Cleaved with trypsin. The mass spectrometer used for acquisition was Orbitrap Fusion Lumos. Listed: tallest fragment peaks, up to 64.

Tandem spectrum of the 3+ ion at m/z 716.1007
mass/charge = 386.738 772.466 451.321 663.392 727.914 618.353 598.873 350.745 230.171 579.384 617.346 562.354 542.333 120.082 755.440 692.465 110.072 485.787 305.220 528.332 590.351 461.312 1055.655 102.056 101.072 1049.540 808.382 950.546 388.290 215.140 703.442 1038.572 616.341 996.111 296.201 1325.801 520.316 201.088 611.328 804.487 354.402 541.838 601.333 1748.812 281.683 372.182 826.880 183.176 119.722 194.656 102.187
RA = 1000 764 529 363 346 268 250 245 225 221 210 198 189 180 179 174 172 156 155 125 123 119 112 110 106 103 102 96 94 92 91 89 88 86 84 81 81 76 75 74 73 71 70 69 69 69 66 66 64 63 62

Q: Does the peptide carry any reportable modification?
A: Yes, list a TMTpro tag on the N-terminus and a TMTpro tag on K13.

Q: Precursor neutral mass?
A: 2145.280 Da [(m/z − 1.00728) × 3].

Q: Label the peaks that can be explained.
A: 451.321: y1 +K(tmtpro), 579.384: y2 +Q, 692.465: y3 +L, 950.546: y5 +EE, 461.312: b1 +(tmtpro)-R, 772.466: b4 +PVD, 386.738: b4^2, 485.787: b6^2 +PT, 542.333: b7^2 +L, 598.873: b8^2 +L, 1325.801: b9 +E, 663.392: b9^2, 727.914: b10^2 +E, 562.354: y2-NH3, 281.683: y2-NH3^2, 804.487: y4-NH3, 755.440: b4-NH3, 590.351: b8-NH3^2, 215.140: internal TL, 101.072: imm Q, 102.056: imm E

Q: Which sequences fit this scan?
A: (tmtpro)-RPVDPTLLEELQK(tmtpro)
Confidence: 99%

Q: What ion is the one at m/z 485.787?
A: m/z 485.787 represents b6^2, namely the first 6 residues (RPVDPT), charge 2+.

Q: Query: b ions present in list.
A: b1, b4, b6, b7, b8, b9 and b10.

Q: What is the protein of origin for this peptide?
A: WD repeat-containing protein 81 (Wdr81, Q5ND34), residues 1459 to 1471.

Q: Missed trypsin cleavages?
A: None present.